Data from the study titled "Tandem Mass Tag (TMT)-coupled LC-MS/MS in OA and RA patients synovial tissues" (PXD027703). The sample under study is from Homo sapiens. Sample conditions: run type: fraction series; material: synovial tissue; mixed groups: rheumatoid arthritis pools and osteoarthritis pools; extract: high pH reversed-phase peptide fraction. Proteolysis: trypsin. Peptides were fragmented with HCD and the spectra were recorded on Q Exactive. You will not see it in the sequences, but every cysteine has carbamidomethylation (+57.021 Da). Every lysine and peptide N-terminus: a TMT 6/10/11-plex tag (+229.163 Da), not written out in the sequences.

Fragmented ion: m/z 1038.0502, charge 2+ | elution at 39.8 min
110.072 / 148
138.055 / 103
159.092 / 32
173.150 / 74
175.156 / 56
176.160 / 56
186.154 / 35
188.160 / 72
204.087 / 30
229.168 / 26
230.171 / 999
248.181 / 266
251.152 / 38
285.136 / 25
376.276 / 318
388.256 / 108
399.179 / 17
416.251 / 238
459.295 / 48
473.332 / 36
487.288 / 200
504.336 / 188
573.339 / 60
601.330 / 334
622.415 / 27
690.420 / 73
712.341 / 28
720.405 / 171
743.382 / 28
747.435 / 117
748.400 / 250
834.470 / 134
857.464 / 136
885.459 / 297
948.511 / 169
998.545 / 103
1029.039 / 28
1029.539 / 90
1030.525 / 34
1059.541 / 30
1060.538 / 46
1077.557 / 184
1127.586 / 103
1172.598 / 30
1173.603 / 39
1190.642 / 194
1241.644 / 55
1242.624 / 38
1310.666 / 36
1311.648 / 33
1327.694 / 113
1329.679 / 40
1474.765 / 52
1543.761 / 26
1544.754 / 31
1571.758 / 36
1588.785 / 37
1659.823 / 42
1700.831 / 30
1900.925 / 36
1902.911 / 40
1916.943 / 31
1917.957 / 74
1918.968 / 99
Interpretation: WANFHLENSGWQK - 99%
Modifications: only the fixed ones; Calculated monoisotopic mass: 2074.0790 Da; Cleavages seen: 12 of 12; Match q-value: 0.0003; Residues whose order the peaks leave open: none
Peaks accounted for:
376.276  y1
504.336  y2
690.420  y3
747.435  y4
834.470  y5
948.511  y6
1077.557  y7
1190.642  y8
1327.694  y9
1474.765  y10
416.251  b1
487.288  b2
601.330  b3
748.400  b4
885.459  b5
998.545  b6
1127.586  b7
1241.644  b8
1571.758  b11
1059.541  y7-H2O
1060.538  y7-NH3
1173.603  y8-NH3
1310.666  b9-H2O
1311.648  b9-NH3
388.256  a1
459.295  a2
573.339  a3
720.405  a4
857.464  a5
1543.761  a11
1029.039  prec-H2O^2
1029.539  prec-NH3^2
251.152  int HL
285.136  int FH
399.179  int NFH
110.072  imm. H
159.092  imm. W
230.171  intact tag
1544.754  a11+i